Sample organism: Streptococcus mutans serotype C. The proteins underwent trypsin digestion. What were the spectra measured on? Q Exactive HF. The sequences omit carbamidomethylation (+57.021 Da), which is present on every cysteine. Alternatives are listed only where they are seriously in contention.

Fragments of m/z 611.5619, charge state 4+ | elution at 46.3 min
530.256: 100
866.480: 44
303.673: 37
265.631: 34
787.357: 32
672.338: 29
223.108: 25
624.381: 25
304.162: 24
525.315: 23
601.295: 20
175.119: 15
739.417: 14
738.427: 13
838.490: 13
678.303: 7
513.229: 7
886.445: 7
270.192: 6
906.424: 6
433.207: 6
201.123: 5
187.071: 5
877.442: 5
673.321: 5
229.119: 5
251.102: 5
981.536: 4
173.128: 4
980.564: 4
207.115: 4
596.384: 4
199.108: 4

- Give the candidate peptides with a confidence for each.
  1) RLPSAVNQPKDYSSIDAAPEER [0.99]

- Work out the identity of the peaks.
  y1 = 175.12, y2 = 304.16, y3 = 433.21, y4 = 530.26, y4^2+ = 265.63, y5 = 601.30, y6 = 672.34, y7 = 787.36, b2 = 270.19, b5 = 525.32, b6 = 624.38, b7 = 738.43, b8 = 866.48, b16^2+ = 886.45, y4-NH3 = 513.23, b16-H2O^2+ = 877.44, a6 = 596.38, a8 = 838.49, int SI-CO = 173.13, int DA = 187.07, int SI = 201.12, int YS-CO = 223.11, int ID = 229.12, int YS = 251.10

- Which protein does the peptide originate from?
  Elongation factor Tu (tuf, P72483), residues 39 to 60.

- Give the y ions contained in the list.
  y1, y2, y3, y4, y5, y6 and y7.

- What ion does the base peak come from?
  m/z 530.256 = y4; the last 4 residues (PEER), charge 1+.